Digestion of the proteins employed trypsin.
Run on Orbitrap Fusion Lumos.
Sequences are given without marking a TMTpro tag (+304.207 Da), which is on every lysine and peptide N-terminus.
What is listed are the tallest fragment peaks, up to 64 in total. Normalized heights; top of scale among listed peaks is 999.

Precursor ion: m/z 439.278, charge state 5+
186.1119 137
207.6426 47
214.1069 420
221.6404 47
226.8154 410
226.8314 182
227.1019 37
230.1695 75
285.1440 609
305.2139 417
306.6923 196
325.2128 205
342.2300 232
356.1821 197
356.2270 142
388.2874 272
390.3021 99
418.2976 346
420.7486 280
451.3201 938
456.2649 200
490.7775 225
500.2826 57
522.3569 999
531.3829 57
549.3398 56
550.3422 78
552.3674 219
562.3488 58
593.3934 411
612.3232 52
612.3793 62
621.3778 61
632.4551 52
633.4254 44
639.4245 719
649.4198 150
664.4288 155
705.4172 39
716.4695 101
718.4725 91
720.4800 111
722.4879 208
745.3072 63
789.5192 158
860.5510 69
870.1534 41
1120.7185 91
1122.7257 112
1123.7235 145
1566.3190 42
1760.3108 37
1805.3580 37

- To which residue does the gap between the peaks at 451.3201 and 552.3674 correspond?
  With a residue mass of 101.0477, threonine (T) matches the gap of 101.0473.

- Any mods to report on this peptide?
  No modification to report.

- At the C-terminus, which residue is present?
  Lysine (K).

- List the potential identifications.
  HLGVEASLKPTK
Reliability: 0.99

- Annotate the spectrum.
  221.6404 [b1++] | 305.2139 [cleaved tag] | 306.6923 [b3++] | 325.2128 [y3++] | 356.2270 [b4++] | 420.7486 [b5++] | 451.3201 [y1] | 456.2649 [b6++] | 490.7775 [b7-H2O++] | 552.3674 [y2] | 612.3793 [b3] | 633.4254 [int SLK] | 649.4198 [y3]

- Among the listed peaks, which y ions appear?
  y1, y2 and y3.

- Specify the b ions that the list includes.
  b1, b3, b4, b5 and b6.

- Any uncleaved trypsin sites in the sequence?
  Count: 0.